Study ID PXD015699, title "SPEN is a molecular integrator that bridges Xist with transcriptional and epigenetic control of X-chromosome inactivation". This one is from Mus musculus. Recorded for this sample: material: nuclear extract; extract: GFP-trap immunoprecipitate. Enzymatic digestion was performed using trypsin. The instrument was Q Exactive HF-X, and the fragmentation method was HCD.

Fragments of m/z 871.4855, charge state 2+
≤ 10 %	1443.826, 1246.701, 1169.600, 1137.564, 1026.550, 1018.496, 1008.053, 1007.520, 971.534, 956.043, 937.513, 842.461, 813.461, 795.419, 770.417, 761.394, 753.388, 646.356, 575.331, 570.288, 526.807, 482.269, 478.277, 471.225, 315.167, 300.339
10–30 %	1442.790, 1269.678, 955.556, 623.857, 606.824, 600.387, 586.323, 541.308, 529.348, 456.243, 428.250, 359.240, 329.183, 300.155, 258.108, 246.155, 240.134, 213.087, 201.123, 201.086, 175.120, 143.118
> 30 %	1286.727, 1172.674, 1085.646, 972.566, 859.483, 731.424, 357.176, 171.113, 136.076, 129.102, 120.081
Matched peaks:
m/z 175.12: y1 +R
m/z 246.16: y2 +A
m/z 359.24: y3 +L
m/z 529.35: y5 +GL
m/z 600.39: y6 +A
m/z 731.42: y7 +M
m/z 859.48: y8 +Q
m/z 972.57: y9 +L
m/z 1085.65: y10 +L
m/z 1172.67: y11 +S
m/z 1286.73: y12 +N
m/z 171.11: b2 +VA
m/z 300.16: b3 +E
m/z 357.18: b4 +G
m/z 456.24: b5 +V
m/z 570.29: b6 +N
m/z 770.42: b8 +SL
m/z 842.46: y8-NH3
m/z 955.56: y9-NH3
m/z 478.28: y9-NH3++
m/z 1269.68: y12-NH3
m/z 753.39: b8-NH3
m/z 143.12: a2
m/z 329.18: a4
m/z 428.25: a5
m/z 201.09: internal AE
m/z 201.12: internal SL
m/z 258.11: internal AEG
m/z 315.17: internal NSL
Interpretation: VAEGVNSLLQMAGLLAR (99%)
Formula: C75H132N22O23S; Calculated monoisotopic mass: 1740.9556 Da; Error: +0.5 ppm; Intensity explained: 60%; Bonds covered: 14 of 16; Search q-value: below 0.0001; Taxon: Mus musculus; Stretches of unproven order: V1-A2, G13-L14